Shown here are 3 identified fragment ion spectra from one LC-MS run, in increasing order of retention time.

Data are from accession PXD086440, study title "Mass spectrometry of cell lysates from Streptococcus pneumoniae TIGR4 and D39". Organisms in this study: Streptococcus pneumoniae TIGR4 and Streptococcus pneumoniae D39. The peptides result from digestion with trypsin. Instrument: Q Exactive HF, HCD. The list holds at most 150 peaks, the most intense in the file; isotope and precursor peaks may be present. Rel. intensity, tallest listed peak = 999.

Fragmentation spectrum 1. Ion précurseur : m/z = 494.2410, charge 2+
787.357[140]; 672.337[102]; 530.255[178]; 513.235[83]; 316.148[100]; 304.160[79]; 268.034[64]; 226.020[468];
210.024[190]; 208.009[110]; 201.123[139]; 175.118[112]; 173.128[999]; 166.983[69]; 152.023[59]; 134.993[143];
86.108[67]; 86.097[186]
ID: SIDAAPEER
P(correct): 99%
Other possibilities: none close
Monoisotopic mass: 986.4669 Da
Bonds covered: 5 of 8
Residues whose order the peaks leave open: S1-I2, P6-E7
Identified fragments: [(86.097, "immonium L/I"), (173.128, "a2"), (175.118, "y1"), (201.123, "b2"), (304.160, "y2"), (316.148, "b3"), (513.235, "y4-NH3"), (530.255, "y4"), (672.337, "y6"), (787.357, "y7")]

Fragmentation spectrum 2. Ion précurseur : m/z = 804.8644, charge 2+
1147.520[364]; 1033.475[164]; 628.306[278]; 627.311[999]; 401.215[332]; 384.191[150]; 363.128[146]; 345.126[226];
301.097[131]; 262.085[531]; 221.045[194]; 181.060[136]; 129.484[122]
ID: M[Oxidation]NTVDEYIPEPER
P(correct): 90%
Other possibilities: none close
Monoisotopic mass: 1607.7137 Da
Bonds covered: 5 of 12
Residues whose order the peaks leave open: M1-N2, D5-I8, P9-E10, P11-R13
Identified fragments: [(262.085, "b2"), (345.126, "b3-H2O"), (363.128, "b3"), (384.191, "y3-NH3"), (401.215, "y3"), (627.311, "y5"), (1147.520, "y9")]

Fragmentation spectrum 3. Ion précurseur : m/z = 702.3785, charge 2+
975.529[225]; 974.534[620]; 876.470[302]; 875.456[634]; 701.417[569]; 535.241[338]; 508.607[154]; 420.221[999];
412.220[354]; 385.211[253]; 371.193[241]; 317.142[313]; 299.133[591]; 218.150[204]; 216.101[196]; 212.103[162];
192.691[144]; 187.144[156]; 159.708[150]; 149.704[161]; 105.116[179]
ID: SGATIVGGLLN[Deamidated]GTSR
P(correct): 90%
Other possibilities: none close
Monoisotopic mass: 1402.7416 Da
Bonds covered: 6 of 14
Residues whose order the peaks leave open: S1-A3, G7-L10, G12-R15
Identified fragments: [(216.101, "b3"), (299.133, "b4-H2O"), (317.142, "b4"), (412.220, "b5-H2O"), (420.221, "y4"), (535.241, "y5"), (875.456, "y9"), (974.534, "y10"), (975.529, "y10 isotope")]